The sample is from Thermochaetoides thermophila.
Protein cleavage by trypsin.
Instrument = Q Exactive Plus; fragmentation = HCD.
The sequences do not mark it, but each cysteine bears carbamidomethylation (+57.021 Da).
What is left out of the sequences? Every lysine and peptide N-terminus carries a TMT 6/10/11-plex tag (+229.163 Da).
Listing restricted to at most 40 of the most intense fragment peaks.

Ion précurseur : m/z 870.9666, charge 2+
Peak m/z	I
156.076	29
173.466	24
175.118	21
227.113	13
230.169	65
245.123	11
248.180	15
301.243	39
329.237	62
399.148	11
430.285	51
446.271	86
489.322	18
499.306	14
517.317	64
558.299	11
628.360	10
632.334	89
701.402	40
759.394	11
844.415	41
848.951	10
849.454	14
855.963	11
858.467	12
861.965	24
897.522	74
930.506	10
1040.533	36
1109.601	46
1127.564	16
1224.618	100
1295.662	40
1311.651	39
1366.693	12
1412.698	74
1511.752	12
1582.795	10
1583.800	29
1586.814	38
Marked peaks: 175.118 y1, 446.271 y4, 632.334 y6, 844.415 y8, 1040.533 y10, 1127.564 y11, 1224.618 y12, 1311.651 y13, 1412.698 y14, 329.237 b1, 430.285 b2, 517.317 b3, 701.402 b5, 897.522 b7, 1109.601 b9, 1295.662 b11, 1366.693 b12, 245.123 y2-NH3, 499.306 b3-H2O, 301.243 a1, 489.322 a3, 861.965 precursor-H2O²⁺, 399.148 internal PDAD, 230.169 tag ion
ID: VTSPSPVPDADAISR
Confidence in the match: confident
Modified residues: only the fixed ones
Elemental formula: C72[13C]4H126N19[15N]O26
Explained intensity: 81%
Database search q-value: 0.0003
Organism: Chaetomium thermophilum
Residues whose order the peaks leave open: P6-V7, P8-D9, A10-D11, I13-S14